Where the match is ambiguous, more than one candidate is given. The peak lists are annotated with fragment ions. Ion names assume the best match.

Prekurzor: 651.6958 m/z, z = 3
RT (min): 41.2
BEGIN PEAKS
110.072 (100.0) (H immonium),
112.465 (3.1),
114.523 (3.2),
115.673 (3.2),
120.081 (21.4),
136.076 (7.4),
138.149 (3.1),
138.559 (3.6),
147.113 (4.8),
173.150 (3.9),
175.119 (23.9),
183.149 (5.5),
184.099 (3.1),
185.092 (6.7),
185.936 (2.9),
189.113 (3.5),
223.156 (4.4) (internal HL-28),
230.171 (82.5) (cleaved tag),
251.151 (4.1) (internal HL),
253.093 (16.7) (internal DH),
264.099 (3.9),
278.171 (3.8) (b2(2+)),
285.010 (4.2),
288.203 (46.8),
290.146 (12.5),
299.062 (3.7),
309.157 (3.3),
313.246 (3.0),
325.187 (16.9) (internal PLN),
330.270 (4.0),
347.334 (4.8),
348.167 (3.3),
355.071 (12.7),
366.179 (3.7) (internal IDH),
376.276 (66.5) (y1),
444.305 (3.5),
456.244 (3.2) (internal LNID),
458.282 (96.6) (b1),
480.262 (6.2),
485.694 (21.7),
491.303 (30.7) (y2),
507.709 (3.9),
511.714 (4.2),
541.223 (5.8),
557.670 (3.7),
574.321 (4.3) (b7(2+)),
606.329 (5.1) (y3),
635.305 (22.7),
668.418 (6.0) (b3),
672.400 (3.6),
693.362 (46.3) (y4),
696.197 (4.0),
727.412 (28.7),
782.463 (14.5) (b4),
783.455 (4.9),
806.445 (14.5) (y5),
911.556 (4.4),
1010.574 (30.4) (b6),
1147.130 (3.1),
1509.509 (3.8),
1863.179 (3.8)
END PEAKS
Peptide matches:
#1 [+229.1629]-K[+100.0160]PLNIDHLSDDK[+229.1629] (highly likely)
Modifications: a TMT 6/10/11-plex tag on the N-terminus, succinylation on K1 and a TMT 6/10/11-plex tag on K12
Chemical formula: C80[13C]8H143N19[15N]2O28
Precursor mass error: +1.8 ppm
Intensity explained: 63%
Backbone bonds with an ion: 10 of 11
From protein: Troponin T, fast skeletal muscle (Tnnt3, Q9QZ47)
Organism: Mus musculus

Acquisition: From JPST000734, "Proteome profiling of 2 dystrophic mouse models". The sample is from Mus musculus. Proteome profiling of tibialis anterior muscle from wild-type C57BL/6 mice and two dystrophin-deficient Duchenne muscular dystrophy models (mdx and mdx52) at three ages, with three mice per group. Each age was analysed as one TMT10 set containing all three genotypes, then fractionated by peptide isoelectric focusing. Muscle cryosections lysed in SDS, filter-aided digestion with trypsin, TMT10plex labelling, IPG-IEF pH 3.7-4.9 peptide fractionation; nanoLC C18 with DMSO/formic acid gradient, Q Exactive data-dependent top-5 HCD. Conditions of this sample: strain: C57BL/6 background; material: tibialis anterior muscle; health: mixed: healthy and Duchenne muscular dystrophy models; time: 80 weeks of age; multiplexed genotypes: wild type, mdx, mdx52 (3 mice each); fraction: IEF fraction 02. The protein sample was treated with trypsin for digestion. Which instrument and fragmentation? Q Exactive and HCD.